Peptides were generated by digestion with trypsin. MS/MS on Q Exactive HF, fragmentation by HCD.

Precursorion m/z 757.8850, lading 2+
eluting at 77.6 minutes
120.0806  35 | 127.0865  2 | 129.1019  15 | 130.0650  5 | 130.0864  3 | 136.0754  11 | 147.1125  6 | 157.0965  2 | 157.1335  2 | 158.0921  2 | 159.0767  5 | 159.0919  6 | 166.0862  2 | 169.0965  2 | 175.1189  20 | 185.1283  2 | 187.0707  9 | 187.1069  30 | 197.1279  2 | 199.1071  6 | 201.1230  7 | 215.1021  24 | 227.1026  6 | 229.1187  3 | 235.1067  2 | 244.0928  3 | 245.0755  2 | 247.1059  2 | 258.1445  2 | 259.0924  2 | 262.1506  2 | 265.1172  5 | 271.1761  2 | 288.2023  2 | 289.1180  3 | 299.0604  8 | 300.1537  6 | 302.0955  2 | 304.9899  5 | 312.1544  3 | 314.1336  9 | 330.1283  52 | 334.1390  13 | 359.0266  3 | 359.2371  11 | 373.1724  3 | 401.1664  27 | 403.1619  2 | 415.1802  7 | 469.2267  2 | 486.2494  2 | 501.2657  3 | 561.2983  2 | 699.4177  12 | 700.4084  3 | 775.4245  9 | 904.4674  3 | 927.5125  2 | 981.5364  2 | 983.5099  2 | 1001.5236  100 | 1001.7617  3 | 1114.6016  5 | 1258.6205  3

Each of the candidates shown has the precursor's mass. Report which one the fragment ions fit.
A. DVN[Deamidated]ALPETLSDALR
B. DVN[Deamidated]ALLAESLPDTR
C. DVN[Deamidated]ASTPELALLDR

Option A: DVN[Deamidated]ALPETLSDALR. How many b and y ions match? 12 for A, 7 for B and 5 for C.

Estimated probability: 0.99
Assignments: 157.1335 (internal-AL-28) | 158.0921 (y1-17) | 159.0767 (internal-N[Deamidated]A-28) | 175.1189 (y1) | 185.1283 (internal-AL) | 187.0707 (internal-N[Deamidated]A) | 187.1069 (a2) | 199.1071 (internal-PE-28) | 201.1230 (internal-LS) | 215.1021 (b2) | 227.1026 (internal-PE) | 271.1761 (y2-17) | 288.2023 (y2) | 300.1537 (internal-N[Deamidated]AL) | 330.1283 (b3) | 359.2371 (y3) | 373.1724 (a4) | 401.1664 (b4) | 501.2657 (y9^2) | 561.2983 (y5) | 775.4245 (y7) | 904.4674 (y8) | 983.5099 (y9-18) | 1001.5236 (y9) | 1114.6016 (y10)